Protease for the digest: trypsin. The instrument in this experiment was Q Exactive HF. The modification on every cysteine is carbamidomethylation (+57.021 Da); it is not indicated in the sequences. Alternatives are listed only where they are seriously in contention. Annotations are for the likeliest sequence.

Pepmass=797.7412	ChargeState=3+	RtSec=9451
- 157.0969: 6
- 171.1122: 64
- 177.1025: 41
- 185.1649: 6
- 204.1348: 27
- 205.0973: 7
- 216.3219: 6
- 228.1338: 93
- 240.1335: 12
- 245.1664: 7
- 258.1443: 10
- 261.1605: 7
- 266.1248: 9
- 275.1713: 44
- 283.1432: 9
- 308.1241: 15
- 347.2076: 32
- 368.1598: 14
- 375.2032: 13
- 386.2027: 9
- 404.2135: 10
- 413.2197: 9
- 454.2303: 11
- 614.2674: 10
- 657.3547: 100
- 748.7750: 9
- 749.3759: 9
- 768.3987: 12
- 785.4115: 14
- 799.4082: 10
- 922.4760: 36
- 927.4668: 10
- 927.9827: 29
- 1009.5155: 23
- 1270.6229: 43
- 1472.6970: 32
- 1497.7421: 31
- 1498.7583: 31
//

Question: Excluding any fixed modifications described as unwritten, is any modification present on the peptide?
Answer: No.

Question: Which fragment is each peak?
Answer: 204.13: y2+ +GK, 275.17: y3+ +A, 404.21: y4+ +E, 657.35: y7+ +PGV, 785.41: y8+ +Q, 922.48: y9+ +H, 1270.62: y12+ +NAY, 1497.74: y14+ +NI, 749.38: y14++, 927.47: y18++, 171.11: b2+ +AV, 228.13: b3+ +G, 375.20: b4+ +F, 258.14: y3-NH3+, 386.20: y4-H2O+, 768.40: y8-NH3+, 347.21: a4+, 157.10: int(VG), 177.10: int(GF-CO), 205.10: int(GF), 266.12: int(HQ), 308.12: int(YGS), 368.16: int(GFY), 454.23: int(PGVEA), 1498.76: y14+ isotope

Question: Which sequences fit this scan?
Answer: AVGFYGSLVNINAYHQPGVEAGK
Assignment confidence: secure, 99%
Could also be: nothing close

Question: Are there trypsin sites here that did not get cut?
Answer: The peptide contains none.

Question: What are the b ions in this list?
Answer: b2, b3 and b4.